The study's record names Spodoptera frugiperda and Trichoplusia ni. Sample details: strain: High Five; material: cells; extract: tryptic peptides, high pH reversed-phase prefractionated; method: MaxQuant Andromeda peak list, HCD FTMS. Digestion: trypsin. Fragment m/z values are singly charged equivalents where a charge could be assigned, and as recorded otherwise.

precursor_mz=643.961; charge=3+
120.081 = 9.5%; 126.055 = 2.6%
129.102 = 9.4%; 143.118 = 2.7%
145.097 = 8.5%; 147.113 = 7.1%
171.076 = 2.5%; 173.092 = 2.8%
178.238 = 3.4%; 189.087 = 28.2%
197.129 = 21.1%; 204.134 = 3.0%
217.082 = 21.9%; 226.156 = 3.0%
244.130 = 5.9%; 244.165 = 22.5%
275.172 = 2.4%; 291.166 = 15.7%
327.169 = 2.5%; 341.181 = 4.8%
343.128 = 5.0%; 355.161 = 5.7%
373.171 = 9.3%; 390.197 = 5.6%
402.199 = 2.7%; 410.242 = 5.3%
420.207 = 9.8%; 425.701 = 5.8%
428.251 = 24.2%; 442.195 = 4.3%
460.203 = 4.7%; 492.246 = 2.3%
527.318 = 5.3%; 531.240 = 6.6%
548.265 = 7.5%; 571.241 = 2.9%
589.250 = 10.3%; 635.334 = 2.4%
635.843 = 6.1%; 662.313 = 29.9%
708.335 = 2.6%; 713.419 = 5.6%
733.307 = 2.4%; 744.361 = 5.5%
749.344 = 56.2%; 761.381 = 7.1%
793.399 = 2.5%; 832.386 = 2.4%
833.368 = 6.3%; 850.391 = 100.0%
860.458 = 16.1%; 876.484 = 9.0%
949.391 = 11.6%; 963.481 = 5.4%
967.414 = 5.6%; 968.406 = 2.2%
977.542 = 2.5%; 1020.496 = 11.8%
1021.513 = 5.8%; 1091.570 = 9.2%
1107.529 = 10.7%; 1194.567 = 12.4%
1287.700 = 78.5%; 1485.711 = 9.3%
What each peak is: 147.113 [y1]; 204.134 [y2]; 291.166 [y3]; 420.207 [y4]; 548.265 [y5]; 662.313 [y6]; 749.344 [y7]; 850.391 [y8]; 425.701 [y8++]; 963.481 [y9]; 1020.496 [y10]; 1107.529 [y11]; 1194.567 [y12]; 217.082 [b2]; 460.203 [b5]; 589.250 [b6]; 967.414 [b10]; 129.102 [y1-H2O]; 402.199 [y4-H2O]; 531.240 [y5-NH3]; 832.386 [y8-H2O]; 833.368 [y8-NH3]; 343.128 [b4-H2O]; 442.195 [b5-H2O]; 571.241 [b6-H2O]; 949.391 [b10-H2O]; 189.087 [a2]; 244.130 [int SGV]; 373.171 [int ESGV]; 120.081 [Imm-F]
Best match: SESGVEFSSGITSNQESGK
Reliability: very high
Mods: none; Explained intensity: 59%; Bond coverage: 15 of 18; Organism: Trichoplusia ni; Residues whose order the peaks leave open: S1-E2, S3-V5